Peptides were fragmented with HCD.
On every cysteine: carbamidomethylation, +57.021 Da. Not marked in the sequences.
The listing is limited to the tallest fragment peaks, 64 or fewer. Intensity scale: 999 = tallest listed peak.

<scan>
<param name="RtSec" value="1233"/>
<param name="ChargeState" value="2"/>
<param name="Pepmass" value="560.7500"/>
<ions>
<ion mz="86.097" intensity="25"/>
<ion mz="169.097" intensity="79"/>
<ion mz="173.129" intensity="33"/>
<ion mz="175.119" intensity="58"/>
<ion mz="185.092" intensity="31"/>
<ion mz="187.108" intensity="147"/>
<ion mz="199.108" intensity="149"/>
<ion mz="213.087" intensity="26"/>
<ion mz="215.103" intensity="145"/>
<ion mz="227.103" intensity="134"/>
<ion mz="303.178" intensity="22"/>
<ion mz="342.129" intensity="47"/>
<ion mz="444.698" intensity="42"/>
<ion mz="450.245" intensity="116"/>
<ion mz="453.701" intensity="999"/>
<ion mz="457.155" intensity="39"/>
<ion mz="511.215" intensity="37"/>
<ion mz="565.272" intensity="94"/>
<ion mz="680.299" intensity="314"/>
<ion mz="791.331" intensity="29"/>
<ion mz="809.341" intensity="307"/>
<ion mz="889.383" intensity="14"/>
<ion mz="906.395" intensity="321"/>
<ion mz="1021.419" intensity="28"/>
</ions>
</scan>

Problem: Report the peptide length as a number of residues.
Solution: Residue count: 9.

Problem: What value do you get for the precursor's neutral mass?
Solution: The expression (m/z − 1.00728) × 2 evaluates to 1119.485 Da.

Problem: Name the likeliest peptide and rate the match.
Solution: VDPEDDFQR
Confidence in the match: firm

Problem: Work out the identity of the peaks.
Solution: 453.701 y7++, 906.395 y7, 680.299 y5, 809.341 y6, 199.108 int(PE-CO), 187.108 a2, 215.103 b2, 227.103 int(PE), 450.245 y3, 565.272 y4, 175.119 y1, 342.129 int(DPE), 444.698 y7-H2O++, 457.155 int(DPED), 511.215 y8++, 185.092 int(DP-CO), 791.331 y6-H2O, 1021.419 y8, 213.087 int(DP), 303.178 y2

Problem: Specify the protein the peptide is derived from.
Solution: Probable rRNA-processing protein EBP2 (EBNA1BP2, Q99848), residues 96 to 104.

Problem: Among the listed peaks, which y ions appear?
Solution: y1, y2, y3, y4, y5, y6, y7 and y8.